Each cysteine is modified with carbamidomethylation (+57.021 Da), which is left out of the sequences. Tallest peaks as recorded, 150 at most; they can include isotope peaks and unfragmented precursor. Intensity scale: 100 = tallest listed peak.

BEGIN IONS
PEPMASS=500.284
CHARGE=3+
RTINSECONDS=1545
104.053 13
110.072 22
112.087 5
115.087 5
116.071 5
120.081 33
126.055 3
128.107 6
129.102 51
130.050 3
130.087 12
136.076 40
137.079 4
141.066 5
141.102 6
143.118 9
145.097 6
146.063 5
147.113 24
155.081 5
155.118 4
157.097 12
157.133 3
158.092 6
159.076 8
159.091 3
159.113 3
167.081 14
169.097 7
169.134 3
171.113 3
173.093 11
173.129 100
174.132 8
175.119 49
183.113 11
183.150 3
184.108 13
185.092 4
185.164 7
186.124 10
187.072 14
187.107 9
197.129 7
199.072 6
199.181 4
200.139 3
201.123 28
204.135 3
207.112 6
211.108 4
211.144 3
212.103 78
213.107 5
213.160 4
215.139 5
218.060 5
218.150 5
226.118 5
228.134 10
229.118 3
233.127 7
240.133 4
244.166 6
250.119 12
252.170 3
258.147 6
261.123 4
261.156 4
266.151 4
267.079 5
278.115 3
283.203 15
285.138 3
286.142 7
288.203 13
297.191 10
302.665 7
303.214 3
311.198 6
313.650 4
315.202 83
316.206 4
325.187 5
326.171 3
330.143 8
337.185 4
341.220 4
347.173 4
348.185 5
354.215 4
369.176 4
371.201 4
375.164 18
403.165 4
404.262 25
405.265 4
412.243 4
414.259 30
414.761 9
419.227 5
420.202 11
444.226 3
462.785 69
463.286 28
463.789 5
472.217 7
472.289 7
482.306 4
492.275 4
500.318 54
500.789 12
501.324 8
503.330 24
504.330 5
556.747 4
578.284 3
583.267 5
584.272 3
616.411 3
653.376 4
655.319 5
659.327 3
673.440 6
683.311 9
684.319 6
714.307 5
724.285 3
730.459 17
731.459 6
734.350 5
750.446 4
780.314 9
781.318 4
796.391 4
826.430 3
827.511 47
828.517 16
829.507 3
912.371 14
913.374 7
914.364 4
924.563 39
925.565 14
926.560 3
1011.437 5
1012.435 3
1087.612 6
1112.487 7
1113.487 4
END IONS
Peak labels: 175.119: y1; 303.214: y2; 404.262: y3; 503.330: y4; 252.170: y4++; 616.411: y5; 673.440: y6; 730.459: y7; 827.511: y8; 414.259: y8++; 924.563: y9; 462.785: y9++; 201.123: b2; 158.092: y1-NH3; 183.113: b2-H2O; 173.129: a2; 212.103: internal PGG; 228.134: internal GGL; 325.187: internal LPN; 375.164: internal PNY; 472.217: internal PNYP; 112.087: R-NH3 immonium; 136.076: Y immonium; 137.079: Y immonium isotope; 174.132: a2 isotope; 213.107: internal PGG isotope; 405.265: y3 isotope; 414.761: y8++ isotope; 463.286: y9++ isotope; 463.789: y9++ 2nd isotope; 504.330: y4 isotope; 731.459: y7 isotope; 828.517: y8 isotope; 925.565: y9 isotope
Possible identities:
  SLPNYPPGGLVTKR - 99%
Molecular formula: C68H111N19O19 | Monoisotopic mass: 1497.8304 Da | Bond coverage: 10 of 13

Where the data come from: Source organism: Echinococcus multilocularis. Sample details: material: metacestode vesicle tissue; method: nanoLC C18, Q Exactive, data-dependent label-free. Enzyme: trypsin. Tandem mass spectra were obtained by HCD.